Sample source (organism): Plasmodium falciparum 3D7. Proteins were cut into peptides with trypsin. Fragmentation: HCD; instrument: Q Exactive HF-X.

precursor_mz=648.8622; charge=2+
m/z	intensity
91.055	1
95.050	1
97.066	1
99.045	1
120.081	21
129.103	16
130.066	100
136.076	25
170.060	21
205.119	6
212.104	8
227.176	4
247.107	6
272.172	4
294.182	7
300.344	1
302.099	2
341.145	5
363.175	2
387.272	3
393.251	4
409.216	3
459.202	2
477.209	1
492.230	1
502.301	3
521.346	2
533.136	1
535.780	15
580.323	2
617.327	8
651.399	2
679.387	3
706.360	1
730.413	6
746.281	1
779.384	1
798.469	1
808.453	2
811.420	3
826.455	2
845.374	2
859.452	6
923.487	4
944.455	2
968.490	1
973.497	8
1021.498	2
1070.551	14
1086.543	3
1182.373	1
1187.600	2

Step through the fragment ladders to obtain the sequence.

At charge 2+, a precursor m/z of 648.8622 gives a neutral mass of 1295.710 Da.

y ladder, read from the C-terminal end, beginning with water plus a proton (19.018):
y? 387.272: +368.254 = a gap of unknown composition
y? 502.301: +115.029 = D
y? 617.327: +115.026 = D
y? 730.413: +113.086 = L/I
y? 859.452: +129.039 = E
y? 973.497: +114.045 = N
y? 1070.551: +97.054 = P
Interval from the last y ion to the full peptide (MH+): 226.17 = tentatively L/I + L/I

These singly charged ions give only part of the sequence: {226.17}PNELDD{368.254}. Leu and Ile weigh the same, so both are written L.

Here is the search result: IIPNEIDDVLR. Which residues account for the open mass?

226.17 Da is II, whose residues add up to 226.168.
368.254 Da is VLR, whose residues add up to 368.254.
Calculated mass 1295.709 Da; observed 1295.710 Da.

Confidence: 0.99
Annotated peaks: 535.780 (y9^2); 1070.551 (y9); 617.327 (y5); 973.497 (y8); 859.452 (y7); 730.413 (y6); 227.176 (b2); 387.272 (y3); 502.301 (y4)